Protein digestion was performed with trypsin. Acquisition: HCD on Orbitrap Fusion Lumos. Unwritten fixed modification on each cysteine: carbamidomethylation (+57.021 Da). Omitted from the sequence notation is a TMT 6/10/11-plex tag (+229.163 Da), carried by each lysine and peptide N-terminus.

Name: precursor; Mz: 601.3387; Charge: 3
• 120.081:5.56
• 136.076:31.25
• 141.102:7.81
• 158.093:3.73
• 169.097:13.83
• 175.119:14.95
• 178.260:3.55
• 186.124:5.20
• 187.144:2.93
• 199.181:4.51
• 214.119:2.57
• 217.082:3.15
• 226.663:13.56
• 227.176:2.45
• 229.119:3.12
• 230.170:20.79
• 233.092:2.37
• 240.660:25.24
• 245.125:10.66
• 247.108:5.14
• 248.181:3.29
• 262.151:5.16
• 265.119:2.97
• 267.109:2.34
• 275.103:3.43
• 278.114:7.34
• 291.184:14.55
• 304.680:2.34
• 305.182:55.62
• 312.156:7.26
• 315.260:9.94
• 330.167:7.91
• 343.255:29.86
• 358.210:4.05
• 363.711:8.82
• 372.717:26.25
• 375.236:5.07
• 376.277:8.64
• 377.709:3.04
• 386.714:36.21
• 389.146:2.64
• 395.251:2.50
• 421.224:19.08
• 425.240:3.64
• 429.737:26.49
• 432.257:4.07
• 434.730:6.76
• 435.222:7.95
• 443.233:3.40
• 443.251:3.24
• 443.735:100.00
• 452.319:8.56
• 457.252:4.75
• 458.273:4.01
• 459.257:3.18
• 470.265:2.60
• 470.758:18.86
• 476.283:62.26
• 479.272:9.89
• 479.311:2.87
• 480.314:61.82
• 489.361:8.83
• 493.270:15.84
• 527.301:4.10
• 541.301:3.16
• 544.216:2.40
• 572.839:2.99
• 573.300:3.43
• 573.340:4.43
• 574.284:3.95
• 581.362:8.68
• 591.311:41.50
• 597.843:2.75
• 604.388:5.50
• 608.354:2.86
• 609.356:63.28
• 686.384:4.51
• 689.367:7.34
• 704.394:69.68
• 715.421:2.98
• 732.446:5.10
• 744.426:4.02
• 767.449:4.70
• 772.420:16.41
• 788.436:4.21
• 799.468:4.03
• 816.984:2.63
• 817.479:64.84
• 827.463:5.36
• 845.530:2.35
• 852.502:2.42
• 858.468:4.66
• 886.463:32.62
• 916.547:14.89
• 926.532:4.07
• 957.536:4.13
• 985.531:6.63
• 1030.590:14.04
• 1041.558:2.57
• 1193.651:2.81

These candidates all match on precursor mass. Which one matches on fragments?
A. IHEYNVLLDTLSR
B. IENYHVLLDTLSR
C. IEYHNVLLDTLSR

A: IHEYNVLLDTLSR.

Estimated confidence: firm
Peak labels: immonium Y at 136.08; y1-NH3 at 158.09; y1 at 175.12; int. NV-CO at 186.12; int. LL-CO at 199.18; int. NV at 214.12; int. DT at 217.08; int. LL at 227.18; int. LD at 229.12; intact tag at 230.17; b2++ at 240.66; y2-NH3 at 245.13; y2 at 262.15; int. HE at 267.11; int. YN at 278.11; b3++ at 305.18; int. LDT-H2O at 312.16; a1 at 315.26; int. LDT at 330.17; b1 at 343.26; y3-NH3 at 358.21; y3 at 375.24; b4-H2O++ at 377.71; b4++ at 386.71; b5-H2O++ at 434.73; b5-NH3++ at 435.22; int. LLDT at 443.25; b5++ at 443.74; a2 at 452.32; y4-H2O at 458.27; y4-NH3 at 459.26; y4 at 476.28; b2 at 480.31; b6++ at 493.27; b7-NH3++ at 541.30; int. HEYN at 544.22; y5-H2O at 573.30; y5-NH3 at 574.28; a3 at 581.36; y5 at 591.31; b8-NH3++ at 597.84; b3 at 609.36; y6-H2O at 686.38; y6 at 704.39; a4 at 744.43; b4 at 772.42; y7-H2O at 799.47; y7 at 817.48; a5 at 858.47; b5 at 886.46; y8 at 916.55; a6 at 957.54; b6 at 985.53; y9 at 1030.59; y10 at 1193.65